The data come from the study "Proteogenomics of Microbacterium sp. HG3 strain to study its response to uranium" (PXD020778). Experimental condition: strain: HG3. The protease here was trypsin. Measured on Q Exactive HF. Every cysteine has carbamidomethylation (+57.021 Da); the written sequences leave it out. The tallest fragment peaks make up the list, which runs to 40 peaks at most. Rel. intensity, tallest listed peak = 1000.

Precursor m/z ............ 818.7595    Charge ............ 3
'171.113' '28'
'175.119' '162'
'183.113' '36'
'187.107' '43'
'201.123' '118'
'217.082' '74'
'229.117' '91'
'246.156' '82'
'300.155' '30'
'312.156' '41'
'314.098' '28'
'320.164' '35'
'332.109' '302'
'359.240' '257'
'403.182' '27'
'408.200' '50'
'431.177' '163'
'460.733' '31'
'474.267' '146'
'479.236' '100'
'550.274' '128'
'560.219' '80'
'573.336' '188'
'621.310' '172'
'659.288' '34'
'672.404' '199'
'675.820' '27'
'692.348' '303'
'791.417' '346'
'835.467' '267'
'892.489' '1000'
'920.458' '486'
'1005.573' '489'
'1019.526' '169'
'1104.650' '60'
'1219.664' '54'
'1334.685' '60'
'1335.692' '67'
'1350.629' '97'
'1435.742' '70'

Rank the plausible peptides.
1. AAQHAAAAVEVTDDVLGYVVDLAR: high

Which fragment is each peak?
175.119 y(1) +R, 246.156 y(2) +A, 359.240 y(3) +L, 474.267 y(4) +D, 573.336 y(5) +V, 672.404 y(6) +V, 835.467 y(7) +Y, 892.489 y(8) +G, 1005.573 y(9) +L, 1104.650 y(10) +V, 1219.664 y(11) +D, 1334.685 y(12) +D, 1435.742 y(13) +T, 408.200 b(4), 479.236 b(5) +A, 550.274 b(6) +A, 621.310 b(7) +A, 692.348 b(8) +A, 791.417 b(9) +V, 920.458 b(10) +E, 460.733 b(10)^2+, 1019.526 b(11) +V, 1350.629 b(14) +TDD, 675.820 b(14)^2+, 171.113 int AV, 183.113 int VT-H2O, 201.123 int VT, 217.082 int TD, 229.117 int VE, 300.155 int AVE, 314.098 int TDD-H2O, 332.109 int TDD, 431.177 int VTDD, 1335.692 y(12) M+1

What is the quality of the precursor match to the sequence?
Calculated m/z 818.7590 implies an error of +0.7 ppm.

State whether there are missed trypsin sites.
There are none.

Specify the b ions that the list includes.
b4, b5, b6, b7, b8, b9, b10, b11 and b14.